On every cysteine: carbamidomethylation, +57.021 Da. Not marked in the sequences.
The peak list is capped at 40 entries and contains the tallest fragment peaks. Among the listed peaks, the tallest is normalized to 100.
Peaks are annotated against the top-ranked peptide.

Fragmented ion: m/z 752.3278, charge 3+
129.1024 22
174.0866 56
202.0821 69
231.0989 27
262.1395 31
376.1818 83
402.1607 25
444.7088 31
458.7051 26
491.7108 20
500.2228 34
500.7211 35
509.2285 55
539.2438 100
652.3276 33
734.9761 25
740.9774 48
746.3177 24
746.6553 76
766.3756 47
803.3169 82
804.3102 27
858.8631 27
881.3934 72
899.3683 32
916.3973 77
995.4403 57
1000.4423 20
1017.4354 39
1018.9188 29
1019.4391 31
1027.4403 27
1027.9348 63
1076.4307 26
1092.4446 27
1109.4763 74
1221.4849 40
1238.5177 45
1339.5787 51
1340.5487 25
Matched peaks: 262.1395 = y2, 376.1818 = y3, 539.2438 = y4, 652.3276 = y5, 766.3756 = y6, 881.3934 = y7, 995.4403 = y8, 1109.4763 = y9, 1238.5177 = y10, 1339.5787 = y11, 1027.4403 = y17^2, 202.0821 = b2, 803.3169 = b7, 402.1607 = b7^2, 916.3973 = b8, 458.7051 = b8^2, 1017.4354 = b9, 509.2285 = b9^2, 858.8631 = b15^2, 129.1024 = y1-18, 1092.4446 = y9-17, 1221.4849 = y10-17, 1018.9188 = y17-17^2, 899.3683 = b8-17, 500.2228 = b9-18^2, 500.7211 = b9-17^2, 174.0866 = a2, 746.3177 = prec-18^3, 746.6553 = prec-17^3, 231.0989 = TE internal, 1027.9348 = y17^2 isotope
First choice: NSDDKDQLTENNDNLYNDK
Confidence in the match: 0.99
Next best: -
Mods: none | Chemical formula: C90H139N27O41 | Share of listed intensity explained: 85% | Bond coverage: 12 of 18 | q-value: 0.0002 | Source protein: Pre-mRNA-splicing factor sap145 (sap145, Q9UUI3) | Residues: 55-73 | Species: Schizosaccharomyces pombe | Order taken from the database: N1-S2, D3-Q7, D18-K19

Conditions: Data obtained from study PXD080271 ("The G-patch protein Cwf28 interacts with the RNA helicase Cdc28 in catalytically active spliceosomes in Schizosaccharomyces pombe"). The sample was obtained from Schizosaccharomyces pombe. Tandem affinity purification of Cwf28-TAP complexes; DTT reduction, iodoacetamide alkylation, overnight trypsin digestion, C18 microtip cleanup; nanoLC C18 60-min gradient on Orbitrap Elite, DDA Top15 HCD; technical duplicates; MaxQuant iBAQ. Sample details: strain: h- cwf28-TAP::KanMX4; genotype: Cwf28 C-terminally TAP-tagged; material: tandem affinity purification eluate from cells; treatment: bait: Cwf28-TAP; medium: YE + 5S, 32 °C; extract: tandem affinity purification, tryptic digest. Proteins were cut into peptides with trypsin. Acquired on LTQ Orbitrap Elite with HCD.